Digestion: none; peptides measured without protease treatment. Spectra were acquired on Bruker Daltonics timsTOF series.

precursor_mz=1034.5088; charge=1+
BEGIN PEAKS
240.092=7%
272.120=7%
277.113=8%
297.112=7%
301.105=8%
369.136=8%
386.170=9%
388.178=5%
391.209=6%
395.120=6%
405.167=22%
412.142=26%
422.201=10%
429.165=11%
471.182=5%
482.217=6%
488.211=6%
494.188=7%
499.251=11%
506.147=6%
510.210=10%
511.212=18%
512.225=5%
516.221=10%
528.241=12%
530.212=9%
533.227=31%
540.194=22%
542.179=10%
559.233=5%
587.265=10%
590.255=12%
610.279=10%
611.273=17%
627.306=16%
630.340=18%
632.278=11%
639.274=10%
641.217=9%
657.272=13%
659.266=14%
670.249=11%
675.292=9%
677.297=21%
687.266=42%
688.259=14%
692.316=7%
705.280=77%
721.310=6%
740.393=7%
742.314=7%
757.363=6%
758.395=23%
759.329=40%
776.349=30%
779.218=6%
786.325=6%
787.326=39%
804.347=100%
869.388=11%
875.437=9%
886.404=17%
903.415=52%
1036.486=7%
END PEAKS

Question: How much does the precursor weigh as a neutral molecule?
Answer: The m/z less the proton mass (1.00728), all multiplied by 1, is 1033.502 Da.

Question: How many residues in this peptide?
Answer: 9 residues long.

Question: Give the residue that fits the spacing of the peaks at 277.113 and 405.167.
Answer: The residue matching the gap of 128.054 is glutamine (Q), residue mass 128.059.

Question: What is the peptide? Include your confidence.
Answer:
#1 FEQQGDVVL, 99%

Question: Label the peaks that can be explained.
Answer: y6 (630.340) | y7 (758.395) | b2 (277.113) | b3 (405.167) | b4 (533.227) | b5 (590.255) | b6 (705.280) | b7 (804.347) | b8 (903.415) | y7-H2O (740.393) | b6-H2O (687.266) | b6-NH3 (688.259) | b7-H2O (786.325) | b7-NH3 (787.326) | b8-NH3 (886.404) | a7 (776.349) | int(GDV) (272.120) | int(EQQ) (386.170) | int(QQGD) (429.165)